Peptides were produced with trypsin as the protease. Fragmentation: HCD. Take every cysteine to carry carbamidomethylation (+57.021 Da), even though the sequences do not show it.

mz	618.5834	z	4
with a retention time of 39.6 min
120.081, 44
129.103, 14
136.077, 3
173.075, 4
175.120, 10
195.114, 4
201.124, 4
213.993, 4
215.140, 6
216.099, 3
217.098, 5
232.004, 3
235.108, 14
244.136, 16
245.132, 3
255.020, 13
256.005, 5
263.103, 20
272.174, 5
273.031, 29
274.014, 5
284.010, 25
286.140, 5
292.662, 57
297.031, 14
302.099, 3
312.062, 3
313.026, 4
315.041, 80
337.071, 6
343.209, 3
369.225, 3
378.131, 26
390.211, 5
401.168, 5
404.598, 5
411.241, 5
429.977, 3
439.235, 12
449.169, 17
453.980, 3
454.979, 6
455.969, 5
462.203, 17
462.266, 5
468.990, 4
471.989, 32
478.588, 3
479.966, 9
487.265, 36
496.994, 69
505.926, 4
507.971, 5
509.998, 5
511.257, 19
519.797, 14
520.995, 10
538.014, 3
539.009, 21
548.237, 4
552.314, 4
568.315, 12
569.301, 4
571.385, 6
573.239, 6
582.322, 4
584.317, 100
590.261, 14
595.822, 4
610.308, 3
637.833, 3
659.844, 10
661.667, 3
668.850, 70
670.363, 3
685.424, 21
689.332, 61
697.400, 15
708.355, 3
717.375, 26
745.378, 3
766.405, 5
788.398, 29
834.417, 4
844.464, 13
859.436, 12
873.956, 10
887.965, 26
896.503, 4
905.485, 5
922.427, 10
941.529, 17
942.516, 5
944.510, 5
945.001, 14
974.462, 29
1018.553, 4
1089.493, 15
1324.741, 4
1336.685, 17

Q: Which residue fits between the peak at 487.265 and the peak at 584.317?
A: A gap of 97.052 fits proline (P), residue mass 97.053.

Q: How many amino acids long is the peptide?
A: Length: 24 residues.

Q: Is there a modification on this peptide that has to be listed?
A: No, none to report.

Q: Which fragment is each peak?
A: 120.081 is Imm-F, 175.120 is y1, 216.099 is ASG internal, 244.136 is b2, 292.662 is y6²⁺, 343.209 is b3, 390.211 is y4, 439.235 is PPPF internal, 462.266 is y9-H2O²⁺, 478.588 is b14³⁺, 487.265 is y5, 519.797 is y10²⁺, 568.315 is y11²⁺, 569.301 is b5, 584.317 is y6, 595.822 is b12-NH3²⁺, 659.844 is b13-H2O²⁺, 668.850 is b13²⁺, 697.400 is b6, 717.375 is b14²⁺, 766.405 is b23³⁺, 844.464 is y8, 887.965 is b17²⁺, 941.529 is y9, 944.510 is b18²⁺, 1336.685 is b13

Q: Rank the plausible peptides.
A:
- SRVPEKPASGPTEPPPFLPPAGSR (confident, 99%)